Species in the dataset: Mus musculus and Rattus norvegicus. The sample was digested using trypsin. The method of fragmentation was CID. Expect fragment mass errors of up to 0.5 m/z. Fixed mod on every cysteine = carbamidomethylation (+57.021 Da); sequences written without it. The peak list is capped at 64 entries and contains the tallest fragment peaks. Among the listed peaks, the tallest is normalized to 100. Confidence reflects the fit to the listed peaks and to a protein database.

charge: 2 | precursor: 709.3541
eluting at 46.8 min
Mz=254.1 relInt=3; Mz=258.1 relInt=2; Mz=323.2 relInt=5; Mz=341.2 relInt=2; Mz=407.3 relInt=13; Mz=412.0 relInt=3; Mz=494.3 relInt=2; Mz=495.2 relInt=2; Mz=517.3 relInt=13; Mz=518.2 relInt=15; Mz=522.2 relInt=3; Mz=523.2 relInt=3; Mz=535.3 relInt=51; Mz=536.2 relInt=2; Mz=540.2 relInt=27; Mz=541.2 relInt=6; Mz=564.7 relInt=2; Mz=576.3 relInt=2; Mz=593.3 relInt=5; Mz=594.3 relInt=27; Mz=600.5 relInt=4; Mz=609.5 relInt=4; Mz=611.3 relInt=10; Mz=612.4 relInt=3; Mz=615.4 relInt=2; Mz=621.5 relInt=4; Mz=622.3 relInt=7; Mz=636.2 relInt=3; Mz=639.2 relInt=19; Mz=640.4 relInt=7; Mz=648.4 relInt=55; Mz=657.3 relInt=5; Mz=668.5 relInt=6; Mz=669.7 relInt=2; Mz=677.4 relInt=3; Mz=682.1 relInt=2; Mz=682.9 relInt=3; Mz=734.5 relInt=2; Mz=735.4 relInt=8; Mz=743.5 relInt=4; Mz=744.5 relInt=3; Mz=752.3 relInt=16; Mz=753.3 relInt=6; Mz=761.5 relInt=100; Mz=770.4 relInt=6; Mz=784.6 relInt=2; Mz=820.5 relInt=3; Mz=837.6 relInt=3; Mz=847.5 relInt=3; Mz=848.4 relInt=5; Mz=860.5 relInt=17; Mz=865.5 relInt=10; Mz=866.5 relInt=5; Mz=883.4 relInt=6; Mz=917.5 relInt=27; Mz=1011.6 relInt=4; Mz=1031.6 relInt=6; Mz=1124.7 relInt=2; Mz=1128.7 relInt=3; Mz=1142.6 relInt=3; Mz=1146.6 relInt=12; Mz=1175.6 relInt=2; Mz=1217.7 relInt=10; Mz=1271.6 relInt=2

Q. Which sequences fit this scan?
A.
1. EAAS(fo)NGVLIQMEK | 0.90

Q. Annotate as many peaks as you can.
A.
761.5 y6
648.4 y5
535.3 y4
540.2 b6-H2O
917.5 y8
639.2 b7-H2O
860.5 y7
752.3 b8-H2O
518.2 y4-NH3
407.3 y3
517.3 y4-H2O
1146.6 y10
1217.7 y11
865.5 b9-H2O
883.4 b9
770.4 b8
1031.6 y9
657.3 b7
609.5 y11 2+
1011.6 b10
743.5 y6-H2O
254.1 b3-H2O
1142.6 b11
1128.7 y10-H2O
536.2 y4 iso1
1124.7 b11-H2O

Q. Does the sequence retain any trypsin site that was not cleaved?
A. Zero.

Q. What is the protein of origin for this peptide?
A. Cerebellin-1 (Cbln1, Q9R171, Mus musculus), residues 151 to 163 (shared; other genes: 1).

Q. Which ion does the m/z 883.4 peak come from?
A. The peak at m/z 883.4 belongs to b9, i.e. the first 9 residues (EAASNGVLI), charge 1+.

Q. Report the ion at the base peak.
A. Peak at m/z 761.5, assigned y6: the last 6 residues (LIQMEK), charge 1+.